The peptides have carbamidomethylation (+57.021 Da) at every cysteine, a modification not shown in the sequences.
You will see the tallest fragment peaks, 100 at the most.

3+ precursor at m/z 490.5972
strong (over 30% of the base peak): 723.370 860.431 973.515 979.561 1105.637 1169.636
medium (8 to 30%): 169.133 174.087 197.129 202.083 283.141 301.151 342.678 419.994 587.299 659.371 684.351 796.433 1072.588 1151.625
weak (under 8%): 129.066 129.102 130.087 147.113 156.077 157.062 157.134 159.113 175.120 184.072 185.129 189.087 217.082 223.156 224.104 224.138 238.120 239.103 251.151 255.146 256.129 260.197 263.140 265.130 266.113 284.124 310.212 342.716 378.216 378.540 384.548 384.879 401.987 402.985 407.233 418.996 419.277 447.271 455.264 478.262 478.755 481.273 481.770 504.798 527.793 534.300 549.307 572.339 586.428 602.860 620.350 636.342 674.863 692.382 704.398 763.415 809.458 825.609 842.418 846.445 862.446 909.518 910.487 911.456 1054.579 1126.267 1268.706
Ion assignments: 147.113 [y1 +K]; 260.197 [y2 +L]; 407.233 [y3 +M(+15.99)]; 549.307 [y5 +AA]; 636.342 [y6 +S]; 723.370 [y7 +S]; 860.431 [y8 +H]; 973.515 [y9 +L]; 1072.588 [y10 +V]; 1169.636 [y11 +P]; 1268.706 [y12 +V]; 202.083 [b2 +NS]; 301.151 [b3 +V]; 129.102 [y1-H2O]; 130.087 [y1-NH3]; 572.339 [y6-CH4SO]; 659.371 [y7-CH4SO]; 796.433 [y8-CH4SO]; 842.418 [y8-H2O]; 909.518 [y9-CH4SO]; 1054.579 [y10-H2O]; 527.793 [y10-H2O(2+)]; 1105.637 [y11-CH4SO]; 1151.625 [y11-H2O]; 184.072 [b2-H2O]; 283.141 [b3-H2O]; 284.124 [b3-NH3]; 174.087 [a2]; 169.133 [internal VP-CO]; 197.129 [internal VP]; 223.156 [internal LH-CO]; 251.151 [internal LH]; 310.212 [internal PVL]; 447.271 [internal PVLH]
Match: NSVPVLHSSAAM(+15.99)LK
Confidence: 99%
Modifications: oxidation on M12
Precursor error: -0.7 ppm
Matched intensity: 63%
Bond coverage: 11 of 13

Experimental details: The study covers Spodoptera frugiperda and Trichoplusia ni. Recorded for this sample: strain: High Five; material: cells; extract: tryptic peptides, high pH reversed-phase prefractionated; method: MaxQuant Andromeda peak list, HCD FTMS. Peptides were produced with trypsin as the protease. The software merged each recognised isotope cluster into one peak at charge 1.